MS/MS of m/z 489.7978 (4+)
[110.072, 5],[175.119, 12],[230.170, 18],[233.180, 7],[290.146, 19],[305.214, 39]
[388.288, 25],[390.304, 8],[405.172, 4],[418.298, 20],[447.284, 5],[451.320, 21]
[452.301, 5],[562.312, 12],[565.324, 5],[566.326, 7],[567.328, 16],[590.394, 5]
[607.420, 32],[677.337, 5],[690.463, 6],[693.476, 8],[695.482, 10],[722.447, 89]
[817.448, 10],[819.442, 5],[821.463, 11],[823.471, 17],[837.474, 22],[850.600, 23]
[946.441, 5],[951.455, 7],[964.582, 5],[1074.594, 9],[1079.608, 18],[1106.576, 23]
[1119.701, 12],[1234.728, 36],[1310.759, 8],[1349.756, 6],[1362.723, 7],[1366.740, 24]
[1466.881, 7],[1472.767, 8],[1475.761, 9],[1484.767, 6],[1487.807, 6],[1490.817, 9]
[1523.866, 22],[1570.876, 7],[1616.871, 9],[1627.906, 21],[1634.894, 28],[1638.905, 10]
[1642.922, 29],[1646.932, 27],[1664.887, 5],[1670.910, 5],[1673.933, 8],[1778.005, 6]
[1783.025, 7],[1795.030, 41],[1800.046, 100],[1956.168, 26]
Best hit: (+304.21)-IK(+304.21)PGDDDRK(+304.21)
ID confidence: 0.99
Precursor mass error: -0.0 ppm; Protein: Titin (TTN, A0A9F5I8Y1); Location: 31024-31032; Taxon: Python bivittatus; Residues whose order the peaks leave open: P3-D5
Annotated peaks: 451.320 -> y1+ | 607.420 -> y2+ | 722.447 -> y3+ | 837.474 -> y4+ | 1106.576 -> y7+ | 418.298 -> b1+ | 850.600 -> b2+ | 1119.701 -> b5+ | 1234.728 -> b6+ | 1349.756 -> b7+ | 590.394 -> y2-NH3+ | 390.304 -> a1+ | 1956.168 -> p+ | 305.214 -> tag ion

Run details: Taxonomy: Python bivittatus. The sample: material: heart ventricle tissue; mixed: pooled feeding timepoints (TMT multiplex). The digest was prepared with trypsin. MS/MS acquired on Q Exactive HF-X. Peaks come from MaxQuant's processed lists, in which most multiply charged fragments are given as 1+.